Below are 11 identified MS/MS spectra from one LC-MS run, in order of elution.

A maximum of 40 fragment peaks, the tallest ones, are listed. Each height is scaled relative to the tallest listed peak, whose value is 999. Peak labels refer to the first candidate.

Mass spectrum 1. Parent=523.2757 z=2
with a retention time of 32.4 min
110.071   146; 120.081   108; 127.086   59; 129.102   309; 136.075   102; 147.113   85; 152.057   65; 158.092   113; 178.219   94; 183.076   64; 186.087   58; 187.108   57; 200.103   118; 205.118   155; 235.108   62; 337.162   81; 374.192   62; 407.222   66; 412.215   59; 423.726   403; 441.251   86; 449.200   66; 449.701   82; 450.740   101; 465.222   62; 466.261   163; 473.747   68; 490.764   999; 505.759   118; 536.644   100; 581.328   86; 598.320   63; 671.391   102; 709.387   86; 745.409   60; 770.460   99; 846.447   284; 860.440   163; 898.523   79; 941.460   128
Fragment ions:
110.071	imm. H
120.081	imm. F
183.076	b2-NH3
187.108	y2-H2O
200.103	b2
205.118	y2
337.162	b3
412.215	b7-H2O 2+
423.726	y7 2+
465.222	b4
581.328	y5
709.387	y6
846.447	y7
Putative peptide: AQHQKTFSV
Estimated probability: 0.99
Competing matches: none close
Elemental formula: C46H72N14O14; Organism: Homo sapiens

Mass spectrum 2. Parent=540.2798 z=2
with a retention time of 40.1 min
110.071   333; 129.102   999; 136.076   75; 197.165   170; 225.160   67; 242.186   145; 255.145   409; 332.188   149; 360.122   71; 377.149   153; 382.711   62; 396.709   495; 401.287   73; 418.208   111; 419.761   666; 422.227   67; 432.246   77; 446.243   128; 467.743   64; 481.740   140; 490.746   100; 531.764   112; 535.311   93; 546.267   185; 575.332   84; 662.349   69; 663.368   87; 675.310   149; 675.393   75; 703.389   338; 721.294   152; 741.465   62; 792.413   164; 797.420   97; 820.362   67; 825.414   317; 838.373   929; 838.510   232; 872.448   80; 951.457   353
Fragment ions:
110.071	imm. H
136.076	imm. Y
225.160	b2-NH3
242.186	b2
255.145	y2
418.208	y3
481.740	b8 2+
531.764	p-NH3 2+
546.267	y5
662.349	b6
675.310	y6
797.420	a7
820.362	y7-H2O
825.414	b7
838.373	y7
951.457	y8
Putative peptide: KIYEGAYHV
Estimated probability: 0.99
Competing matches: none close
Elemental formula: C51H74N12O14; Organism: Homo sapiens

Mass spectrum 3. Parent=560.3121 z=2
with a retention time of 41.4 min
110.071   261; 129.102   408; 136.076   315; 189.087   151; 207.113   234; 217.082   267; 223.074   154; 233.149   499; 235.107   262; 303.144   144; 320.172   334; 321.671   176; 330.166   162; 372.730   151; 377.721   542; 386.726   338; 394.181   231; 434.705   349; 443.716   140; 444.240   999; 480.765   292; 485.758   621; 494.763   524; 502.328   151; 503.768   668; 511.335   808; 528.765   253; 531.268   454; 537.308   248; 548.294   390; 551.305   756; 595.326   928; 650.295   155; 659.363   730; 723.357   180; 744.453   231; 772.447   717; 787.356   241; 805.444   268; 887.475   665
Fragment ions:
136.076	imm. Y
189.087	internal-DT-CO
217.082	internal-DT
233.149	y2
303.144	b2-NH3
320.172	b2
321.671	b5-NH3 2+
330.166	y3-H2O
377.721	b6-H2O 2+
386.726	b6 2+
444.240	b7 2+
485.758	b8-H2O 2+
494.763	b8 2+
531.268	b4
551.305	p-H2O 2+
659.363	b5
744.453	a6
772.447	b6
887.475	b7
Putative peptide: RYPNKLDTI
Estimated probability: 0.99
Competing matches: none close
Elemental formula: C50H82N14O15; Organism: Homo sapiens

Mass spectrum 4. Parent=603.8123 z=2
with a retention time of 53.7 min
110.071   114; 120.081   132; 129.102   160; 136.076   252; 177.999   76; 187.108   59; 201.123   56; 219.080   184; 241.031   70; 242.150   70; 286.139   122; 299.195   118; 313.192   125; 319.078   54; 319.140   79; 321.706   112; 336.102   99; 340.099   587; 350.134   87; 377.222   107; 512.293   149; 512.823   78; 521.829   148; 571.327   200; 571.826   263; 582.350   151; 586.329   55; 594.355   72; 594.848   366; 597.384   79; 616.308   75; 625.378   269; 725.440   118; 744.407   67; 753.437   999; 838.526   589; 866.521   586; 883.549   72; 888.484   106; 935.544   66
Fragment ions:
110.071	imm. H
120.081	imm. F
136.076	imm. Y
319.140	y2
350.134	b3
616.308	y5
744.407	y6
888.484	b8
Putative peptide: FSDLKSPLHY
Estimated probability: 0.90
Competing matches: none close
Elemental formula: C57H83N13O16; Organism: Homo sapiens

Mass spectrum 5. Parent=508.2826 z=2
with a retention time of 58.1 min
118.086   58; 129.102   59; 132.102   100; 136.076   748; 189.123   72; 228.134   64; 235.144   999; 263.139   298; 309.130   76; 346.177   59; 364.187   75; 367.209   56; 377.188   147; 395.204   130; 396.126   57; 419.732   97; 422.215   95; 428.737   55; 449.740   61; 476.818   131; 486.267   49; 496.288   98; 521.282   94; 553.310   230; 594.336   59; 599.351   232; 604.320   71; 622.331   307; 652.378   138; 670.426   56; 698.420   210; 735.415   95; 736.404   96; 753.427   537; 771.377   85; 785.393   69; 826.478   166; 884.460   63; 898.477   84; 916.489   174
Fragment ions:
132.102	y1
136.076	imm. Y
228.134	internal-NL
235.144	a2
263.139	b2
309.130	internal-GHN
346.177	b3-H2O
364.187	b3
377.188	b7-H2O 2+
395.204	internal-TVGH
422.215	internal-GHNL
449.740	y8-H2O 2+
496.288	y4
553.310	y5
652.378	y6
735.415	y7-H2O
736.404	y7-NH3
753.427	y7
771.377	b7
884.460	b8
898.477	y8-H2O
916.489	y8
Putative peptide: VYTVGHNLI
Estimated probability: 0.99
Competing matches: none close
Elemental formula: C47H74N12O13; Organism: Homo sapiens

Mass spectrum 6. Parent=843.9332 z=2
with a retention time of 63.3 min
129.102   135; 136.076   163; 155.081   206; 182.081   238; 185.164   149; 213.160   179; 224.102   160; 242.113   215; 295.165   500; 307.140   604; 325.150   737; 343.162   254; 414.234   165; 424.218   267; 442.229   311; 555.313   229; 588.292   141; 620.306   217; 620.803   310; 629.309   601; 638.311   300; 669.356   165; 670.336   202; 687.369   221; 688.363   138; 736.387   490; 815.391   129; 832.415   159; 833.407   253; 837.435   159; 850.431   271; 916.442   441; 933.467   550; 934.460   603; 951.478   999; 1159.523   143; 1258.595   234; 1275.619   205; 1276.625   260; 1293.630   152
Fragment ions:
136.076	imm. Y
155.081	internal-PG
182.081	y1
185.164	internal-VL-CO
213.160	internal-VL
224.102	internal-PGS-H2O
242.113	internal-PGS
295.165	y2
343.162	internal-TPGS
442.229	internal-PGSTV
555.313	internal-PGSTVL
638.311	b12-H2O 2+
669.356	b6-H2O
670.336	b6-NH3
687.369	b6
736.387	y7
832.415	b7-H2O
833.407	b7-NH3
837.435	y8
850.431	b7
933.467	b8-H2O
951.478	b8
1275.619	b12-H2O
1276.625	b12-H2O 13C
1293.630	b12
Putative peptide: QTDKTIYTPGSTVLY
Estimated probability: 0.90
Competing matches: none close
Elemental formula: C76H119N17O26

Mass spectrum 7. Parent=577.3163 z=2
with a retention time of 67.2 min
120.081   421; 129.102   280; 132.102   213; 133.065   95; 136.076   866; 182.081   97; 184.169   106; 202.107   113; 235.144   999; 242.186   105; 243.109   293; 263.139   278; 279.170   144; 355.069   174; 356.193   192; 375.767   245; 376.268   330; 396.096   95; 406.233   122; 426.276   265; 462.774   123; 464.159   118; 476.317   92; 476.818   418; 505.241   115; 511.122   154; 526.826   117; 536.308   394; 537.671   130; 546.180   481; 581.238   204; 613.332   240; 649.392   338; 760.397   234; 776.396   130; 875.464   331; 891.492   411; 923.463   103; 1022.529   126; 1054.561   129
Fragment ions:
120.081	imm. F
132.102	y1
136.076	imm. Y
235.144	a2
242.186	internal-IK
243.109	internal-NQ
263.139	b2
279.170	y2
356.193	internal-NQI
505.241	b4
536.308	y4
649.392	y5
875.464	b7
891.492	y7
1022.529	b8
1054.561	y8
Putative peptide: VYNQIKEFI
Estimated probability: 0.99
Competing matches: none close
Elemental formula: C55H84N12O15; Organism: Homo sapiens

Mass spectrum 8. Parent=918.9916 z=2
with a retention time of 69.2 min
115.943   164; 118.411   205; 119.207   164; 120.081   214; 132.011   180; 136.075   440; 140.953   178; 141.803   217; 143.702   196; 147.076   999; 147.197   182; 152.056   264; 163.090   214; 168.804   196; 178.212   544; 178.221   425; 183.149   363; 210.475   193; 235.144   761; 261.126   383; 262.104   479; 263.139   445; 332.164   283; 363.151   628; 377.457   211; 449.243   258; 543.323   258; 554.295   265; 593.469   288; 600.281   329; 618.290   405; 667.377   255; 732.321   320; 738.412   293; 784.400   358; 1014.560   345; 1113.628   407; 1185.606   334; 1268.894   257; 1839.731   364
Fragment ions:
136.075	imm. Y
147.076	y1
235.144	a2
262.104	y2
263.139	b2
363.151	y3
1014.560	b9
1113.628	b10
Putative peptide: YVPIAQVKDVYVVTDQ
Estimated probability: 0.90
Competing matches: none close
Elemental formula: C85H133N19O26; Organism: Homo sapiens

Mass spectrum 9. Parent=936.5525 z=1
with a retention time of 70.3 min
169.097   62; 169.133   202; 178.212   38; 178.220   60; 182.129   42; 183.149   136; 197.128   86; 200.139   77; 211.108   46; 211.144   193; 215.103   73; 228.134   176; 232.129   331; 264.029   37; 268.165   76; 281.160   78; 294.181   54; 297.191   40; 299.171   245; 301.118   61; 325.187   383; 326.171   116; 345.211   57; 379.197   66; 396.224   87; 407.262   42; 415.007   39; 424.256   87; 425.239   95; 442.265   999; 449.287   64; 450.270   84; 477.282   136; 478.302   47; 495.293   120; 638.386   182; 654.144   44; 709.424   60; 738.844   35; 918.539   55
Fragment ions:
169.097	internal-AP
169.133	internal-PV-CO
183.149	internal-PL-CO
197.128	internal-PV
200.139	a2
211.144	internal-PL
228.134	b2
232.129	y2
268.165	internal-VAP
294.181	internal-PVP
299.171	b3
325.187	internal-PLN
345.211	y3
379.197	b4-NH3
396.224	b4
407.262	internal-PVPL
424.256	y4-H2O
425.239	y4-NH3
442.265	y4
477.282	b5-H2O
495.293	b5
638.386	y6
709.424	y7
918.539	p-H2O
Putative peptide: QVAPVPLNV
Estimated probability: 0.99
Competing matches: none close
Elemental formula: C43H73N11O12; Organism: Homo sapiens

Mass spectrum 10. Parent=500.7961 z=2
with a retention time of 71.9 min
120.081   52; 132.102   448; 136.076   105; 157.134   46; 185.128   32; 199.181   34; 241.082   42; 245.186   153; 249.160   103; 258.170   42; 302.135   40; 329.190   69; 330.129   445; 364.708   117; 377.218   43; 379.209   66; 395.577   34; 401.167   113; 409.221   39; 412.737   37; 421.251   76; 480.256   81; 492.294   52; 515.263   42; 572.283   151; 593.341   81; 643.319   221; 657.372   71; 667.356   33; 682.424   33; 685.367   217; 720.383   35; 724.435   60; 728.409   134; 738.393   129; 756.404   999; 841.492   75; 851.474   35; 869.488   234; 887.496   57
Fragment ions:
132.102	y1
136.076	imm. Y
157.134	internal-LA-CO
185.128	internal-LA
245.186	y2
249.160	a2
379.209	internal-HGLA
409.221	internal-THGL
515.263	b4
572.283	b5
657.372	a6
667.356	b6-H2O
685.367	b6
724.435	y7
728.409	a7
738.393	b7-H2O
756.404	b7
841.492	a8
851.474	b8-H2O
869.488	b8
887.496	y8
Putative peptide: IYTHGLALL
Estimated probability: 0.99
Competing matches: none close
Elemental formula: C48H77N11O12; Organism: Homo sapiens

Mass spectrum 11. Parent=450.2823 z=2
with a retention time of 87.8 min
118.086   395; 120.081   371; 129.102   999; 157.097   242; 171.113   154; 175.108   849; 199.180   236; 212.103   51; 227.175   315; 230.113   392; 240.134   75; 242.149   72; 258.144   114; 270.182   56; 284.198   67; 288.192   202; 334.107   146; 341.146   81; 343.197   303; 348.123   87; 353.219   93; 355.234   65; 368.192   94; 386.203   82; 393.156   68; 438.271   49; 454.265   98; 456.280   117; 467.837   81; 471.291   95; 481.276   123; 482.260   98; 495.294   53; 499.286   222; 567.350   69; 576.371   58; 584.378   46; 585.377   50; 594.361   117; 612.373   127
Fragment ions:
118.086	y1
129.102	a2
157.097	b2
171.113	internal-LG
175.108	y2
199.180	internal-IL-CO
212.103	internal-TQ-H2O
227.175	internal-IL
230.113	internal-TQ
240.134	b3-H2O
242.149	internal-QI
258.144	b3
270.182	y3-H2O
284.198	internal-LLG
288.192	y3
343.197	internal-TQI
355.234	internal-QIL
368.192	b4-H2O
386.203	b4
456.280	internal-TQIL
471.291	a5
481.276	b5-H2O
482.260	b5-NH3
499.286	b5
584.378	a6
594.361	b6-H2O
612.373	b6
Putative peptide: GVTQILLGV
Estimated probability: 0.99
Competing matches: none close
Elemental formula: C41H74N10O12; Organism: Homo sapiens

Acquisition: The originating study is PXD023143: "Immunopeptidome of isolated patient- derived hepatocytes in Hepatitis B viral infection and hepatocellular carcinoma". Taxon: Homo sapiens. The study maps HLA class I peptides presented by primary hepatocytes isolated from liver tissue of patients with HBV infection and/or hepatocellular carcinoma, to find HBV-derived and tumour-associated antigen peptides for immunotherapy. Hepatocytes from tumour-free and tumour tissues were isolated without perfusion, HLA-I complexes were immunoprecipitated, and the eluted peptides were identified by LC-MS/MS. Sample details: extract: HLA-I bound peptides (immunoprecipitation). No protease was added before measurement. For these measurements the instrument was Orbitrap Fusion Lumos and fragmentation was done by HCD.